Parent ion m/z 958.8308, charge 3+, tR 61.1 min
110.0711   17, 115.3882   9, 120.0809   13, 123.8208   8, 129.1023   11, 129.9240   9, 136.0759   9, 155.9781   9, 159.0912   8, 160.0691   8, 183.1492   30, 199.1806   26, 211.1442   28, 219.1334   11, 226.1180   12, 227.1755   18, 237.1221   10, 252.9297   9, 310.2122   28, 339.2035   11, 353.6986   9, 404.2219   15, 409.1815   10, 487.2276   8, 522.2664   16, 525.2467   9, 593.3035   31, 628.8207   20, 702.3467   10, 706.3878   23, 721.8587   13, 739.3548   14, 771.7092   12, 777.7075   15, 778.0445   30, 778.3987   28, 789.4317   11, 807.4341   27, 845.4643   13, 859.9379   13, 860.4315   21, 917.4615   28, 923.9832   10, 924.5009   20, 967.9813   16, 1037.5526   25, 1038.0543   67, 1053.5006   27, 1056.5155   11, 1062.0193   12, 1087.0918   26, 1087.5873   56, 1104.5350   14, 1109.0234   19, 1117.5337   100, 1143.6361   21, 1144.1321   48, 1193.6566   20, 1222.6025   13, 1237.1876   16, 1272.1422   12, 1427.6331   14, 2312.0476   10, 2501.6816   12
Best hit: HGDVIAITPGSAHWIYNTGDQPLVIIS, probability 0.99
Molecular formula: C131H200N34O39 | Precursor error: -0.2 ppm | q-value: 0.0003 | Neutral mass: 2873.471 Da | Order not shown by the fragments: H1-V4, P9-H13, N17-D20, P22-L23, I26-S27
Marked peaks: H immonium = 110.0711; Y immonium = 136.0759; W immonium = 159.0912; y2 = 219.1334; int PLV = 310.2122; int QPL = 339.2035; b7^2 = 353.6986; b8^2 = 404.2219; b4 = 409.1815; b5 = 522.2664; b6 = 593.3035; b13^2 = 628.8207; b7 = 706.3878; b14^2 = 721.8587; b15^2 = 778.3987; b8-H2O = 789.4317; b8 = 807.4341; b16^2 = 859.9379; y9-NH3 = 924.5009; b20^2 = 1053.5006; b21-NH3^2 = 1109.0234; b21^2 = 1117.5337; b23^2 = 1222.6025; b24^2 = 1272.1422

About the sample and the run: Sample details: organism: Brassica napus; material: rapeseed protein isolate; extract: alkaline extraction, acid precipitation, soluble at pH 7.2, ultrafiltration 3 kDa. Proteolysis: trypsin. Precursors were fragmented using HCD; instrument: Orbitrap Exploris 480.